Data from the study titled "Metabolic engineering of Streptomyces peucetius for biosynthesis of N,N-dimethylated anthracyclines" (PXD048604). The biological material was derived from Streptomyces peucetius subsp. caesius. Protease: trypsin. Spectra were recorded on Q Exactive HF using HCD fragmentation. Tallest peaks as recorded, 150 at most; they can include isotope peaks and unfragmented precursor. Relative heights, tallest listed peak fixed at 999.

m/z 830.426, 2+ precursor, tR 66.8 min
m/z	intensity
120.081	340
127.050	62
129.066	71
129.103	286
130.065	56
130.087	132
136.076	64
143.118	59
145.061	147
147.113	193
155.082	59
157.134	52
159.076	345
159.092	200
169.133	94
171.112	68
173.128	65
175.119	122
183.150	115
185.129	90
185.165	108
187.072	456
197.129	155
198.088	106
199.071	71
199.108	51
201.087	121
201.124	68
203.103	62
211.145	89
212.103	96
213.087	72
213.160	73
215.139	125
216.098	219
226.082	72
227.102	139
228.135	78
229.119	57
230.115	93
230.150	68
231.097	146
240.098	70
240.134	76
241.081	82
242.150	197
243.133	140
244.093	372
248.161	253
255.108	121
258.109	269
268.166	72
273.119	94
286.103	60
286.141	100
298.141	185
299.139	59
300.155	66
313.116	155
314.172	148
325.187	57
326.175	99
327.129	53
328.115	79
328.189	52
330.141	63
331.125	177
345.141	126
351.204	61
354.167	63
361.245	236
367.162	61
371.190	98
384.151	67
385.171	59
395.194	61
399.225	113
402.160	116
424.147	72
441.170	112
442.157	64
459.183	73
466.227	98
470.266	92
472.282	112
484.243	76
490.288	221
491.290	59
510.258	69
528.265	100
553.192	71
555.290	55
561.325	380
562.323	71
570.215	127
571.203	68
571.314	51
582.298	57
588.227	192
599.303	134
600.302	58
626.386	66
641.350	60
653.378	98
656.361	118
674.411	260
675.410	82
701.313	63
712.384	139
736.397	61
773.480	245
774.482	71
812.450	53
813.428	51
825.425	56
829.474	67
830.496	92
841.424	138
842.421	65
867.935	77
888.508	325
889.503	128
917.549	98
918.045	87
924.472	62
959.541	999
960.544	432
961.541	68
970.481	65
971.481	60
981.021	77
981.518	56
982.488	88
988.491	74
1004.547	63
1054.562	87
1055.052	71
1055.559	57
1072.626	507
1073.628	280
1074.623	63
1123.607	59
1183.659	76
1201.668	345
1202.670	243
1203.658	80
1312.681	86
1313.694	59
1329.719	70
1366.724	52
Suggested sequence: DAGSQEIADVLAELTK
Assignment confidence: very strong
Calculated mass: 1658.8363 Da
Matched intensity: 62%
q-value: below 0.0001
Order not fixed by the main ion series: D1-A2
Assignments: 127.050 is internal-GS-H2O, 129.066 is internal-AG, 129.103 is y1-H2O, 130.087 is y1-NH3, 145.061 is internal-GS, 147.113 is y1, 157.134 is internal-IA-CO, 159.076 is a2, 185.129 is internal-IA, 185.165 is internal-VL-CO, 187.072 is b2, 197.129 is internal-LT-H2O, 201.087 is internal-AE, 213.160 is internal-VL, 215.139 is internal-LT, 216.098 is a3, 226.082 is b3-H2O, 230.115 is internal-QE-CO, 230.150 is y2-H2O, 240.098 is internal-QE-H2O, 243.133 is internal-EI, 244.093 is b3, 248.161 is y2, 255.108 is internal-GSQ-H2O, 258.109 is internal-QE, 273.119 is internal-GSQ, 286.141 is internal-ADV, 300.155 is internal-IAD, 313.116 is b4-H2O, 314.172 is internal-EIA, 327.129 is internal-SQE-H2O, 328.189 is internal-DVL, 331.125 is b4, 345.141 is internal-SQE, 361.245 is y3, 371.190 is internal-QEI, 399.225 is internal-IADV, 402.160 is internal-GSQE, 441.170 is b5-H2O, 442.157 is b5-NH3, 459.183 is b5, 472.282 is y4-H2O, 490.288 is y4, 491.290 is y4 isotope, 561.325 is y5, 562.323 is y5 isotope, 570.215 is b6-H2O, 571.203 is b6-NH3, 588.227 is b6, 656.361 is y12-H2O 2+, 674.411 is y6, 675.410 is y6 isotope, 701.313 is b7, 773.480 is y7, 774.482 is y7 isotope, 888.508 is y8, 889.503 is y8 isotope, 959.541 is y9, 960.544 is y9 isotope, 961.541 is y9 2nd isotope, 1072.626 is y10, 1073.628 is y10 isotope, 1074.623 is y10 2nd isotope, 1183.659 is y11-H2O, 1201.668 is y11, 1202.670 is y11 isotope, 1329.719 is y12